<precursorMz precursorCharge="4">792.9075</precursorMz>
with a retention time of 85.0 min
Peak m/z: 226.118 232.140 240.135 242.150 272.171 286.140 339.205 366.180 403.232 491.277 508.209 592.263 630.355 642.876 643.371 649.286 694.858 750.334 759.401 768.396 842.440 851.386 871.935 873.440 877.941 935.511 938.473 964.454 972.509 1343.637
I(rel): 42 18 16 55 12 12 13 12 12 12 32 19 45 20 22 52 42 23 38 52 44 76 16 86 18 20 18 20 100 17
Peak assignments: 403.232: y(3), 630.355: y(5), 759.401: y(6), 873.440: y(7), 972.509: y(8), 694.858: b(12)++, 768.396: b(13)++, 286.140: DGI internal, 366.180: AFF internal
Peptide candidates:
* ADEKYFISHILAFFAASDGIVNENLVER, fairly confident
Modified residues: none
Molecular formula: C145H218N36O44
Calculated monoisotopic mass: 3167.5928 Da
Mass error: +2.6 ppm
Matched intensity: 41%
Backbone bonds with an ion: 7 of 27
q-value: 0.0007
Organism: Homo sapiens
Measured neutral mass: 3167.601 Da
Residues the ladder does not order: A1-A12, F14-I20, N24-L25, V26-R28

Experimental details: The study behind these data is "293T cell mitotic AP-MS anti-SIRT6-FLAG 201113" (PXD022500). Derived from Homo sapiens. Digestion protease: trypsin. How were the spectra acquired? On Q Exactive HF, using HCD.